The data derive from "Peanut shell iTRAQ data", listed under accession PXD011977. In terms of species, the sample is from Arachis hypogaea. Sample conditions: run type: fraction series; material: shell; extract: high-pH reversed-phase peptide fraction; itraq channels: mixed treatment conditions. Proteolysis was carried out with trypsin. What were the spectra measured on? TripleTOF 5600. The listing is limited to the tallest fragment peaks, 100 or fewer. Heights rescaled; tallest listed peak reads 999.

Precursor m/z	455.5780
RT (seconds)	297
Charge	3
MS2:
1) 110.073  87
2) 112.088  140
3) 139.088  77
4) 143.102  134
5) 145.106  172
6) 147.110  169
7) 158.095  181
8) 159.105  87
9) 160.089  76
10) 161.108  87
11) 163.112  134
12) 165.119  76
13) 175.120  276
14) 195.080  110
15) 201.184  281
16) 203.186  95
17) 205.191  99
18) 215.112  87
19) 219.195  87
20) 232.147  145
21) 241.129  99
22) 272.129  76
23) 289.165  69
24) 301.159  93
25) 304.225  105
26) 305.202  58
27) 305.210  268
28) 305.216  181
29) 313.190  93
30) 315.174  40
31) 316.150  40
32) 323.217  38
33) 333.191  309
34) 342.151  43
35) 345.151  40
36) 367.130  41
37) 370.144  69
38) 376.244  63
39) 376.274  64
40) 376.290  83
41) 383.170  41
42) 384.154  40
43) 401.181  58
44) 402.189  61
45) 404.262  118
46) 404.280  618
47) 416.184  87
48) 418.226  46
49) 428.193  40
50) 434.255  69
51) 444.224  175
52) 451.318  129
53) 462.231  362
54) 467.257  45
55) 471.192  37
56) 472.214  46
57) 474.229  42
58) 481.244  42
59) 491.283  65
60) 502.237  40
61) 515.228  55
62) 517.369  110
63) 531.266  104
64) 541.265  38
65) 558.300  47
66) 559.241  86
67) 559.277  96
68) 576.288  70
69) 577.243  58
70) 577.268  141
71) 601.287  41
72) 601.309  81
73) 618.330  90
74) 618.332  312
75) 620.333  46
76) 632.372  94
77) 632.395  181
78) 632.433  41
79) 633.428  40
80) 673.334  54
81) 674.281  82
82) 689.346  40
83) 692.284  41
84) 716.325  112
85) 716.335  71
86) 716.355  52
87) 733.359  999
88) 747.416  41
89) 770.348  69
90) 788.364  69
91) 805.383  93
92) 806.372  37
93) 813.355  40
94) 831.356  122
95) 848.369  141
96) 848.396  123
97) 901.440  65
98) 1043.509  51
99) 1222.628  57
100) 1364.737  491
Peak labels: y1+ at 175.120, y3+ at 333.191, y4+ at 462.231, y5+ at 618.332, y6+ at 733.359, y7+ at 848.396, y8++ at 481.244, b1+ at 404.280, b2+ at 517.369, b3+ at 632.395, b4+ at 747.416, y1-NH3+ at 158.095, y2-NH3+ at 215.112, y3-H2O+ at 315.174, y4-H2O+ at 444.224, y5-NH3+ at 601.309, y5-NH3++ at 301.159, y6-NH3+ at 716.335, y7-NH3+ at 831.356, y7-NH3++ at 416.184, b7-H2O++ at 558.300, a1+ at 376.290, internal-DRE-H2O at 383.170, internal-DRE at 401.181, Imm-R-NH3 at 112.088, intact tag at 305.216
First choice: [+304.2054]-VIN[+0.9840]DRETGR
Match probability: 0.99
Modifications: an iTRAQ 8-plex tag on the N-terminus and deamidation on N3
Formula: C49[13C]7H97N18[15N]O20
Calculated mass: 1363.7362 Da
Precursor error: -17.6 ppm
Share of listed intensity explained: 43%
Backbone bonds with an ion: 7 of 8
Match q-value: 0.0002
Measured neutral mass: 1363.712 Da